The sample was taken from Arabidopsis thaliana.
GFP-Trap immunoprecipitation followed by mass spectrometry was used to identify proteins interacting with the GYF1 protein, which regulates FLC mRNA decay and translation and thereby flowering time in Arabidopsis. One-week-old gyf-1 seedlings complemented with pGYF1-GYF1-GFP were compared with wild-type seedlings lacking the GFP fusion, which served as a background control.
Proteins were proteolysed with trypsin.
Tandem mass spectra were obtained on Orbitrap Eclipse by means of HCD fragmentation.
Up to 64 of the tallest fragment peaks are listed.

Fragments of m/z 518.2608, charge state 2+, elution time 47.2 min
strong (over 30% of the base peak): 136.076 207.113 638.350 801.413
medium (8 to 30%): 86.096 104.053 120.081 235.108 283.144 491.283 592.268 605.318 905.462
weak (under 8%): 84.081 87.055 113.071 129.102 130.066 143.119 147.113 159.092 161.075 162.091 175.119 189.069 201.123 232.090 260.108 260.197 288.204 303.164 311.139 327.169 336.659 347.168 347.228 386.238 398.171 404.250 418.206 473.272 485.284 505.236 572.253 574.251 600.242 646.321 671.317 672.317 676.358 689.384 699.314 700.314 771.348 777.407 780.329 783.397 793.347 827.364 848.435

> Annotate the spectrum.
147.113: y1
260.197: y2
347.228: y3
404.250: y4
491.283: y5
638.350: y6
801.413: y7
235.108: b2
398.171: b3
129.102: y1-H2O
386.238: y4-H2O
473.272: y5-H2O
783.397: y7-H2O
207.113: a2
201.123: SL internal
283.144: FY-CO internal
311.139: FY internal
84.081: immonium K-NH3
86.096: immonium L/I
120.081: immonium F
136.076: immonium Y

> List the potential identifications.
  SFYFSGSLK (high, 99%)
Looks chimeric with: MGATAPFWR/2 at m/z 518.76, with y1 175.119, b2 189.069, b3 260.108, y4 605.318, y5 676.358, y6 777.407, y7 848.435, y8 905.462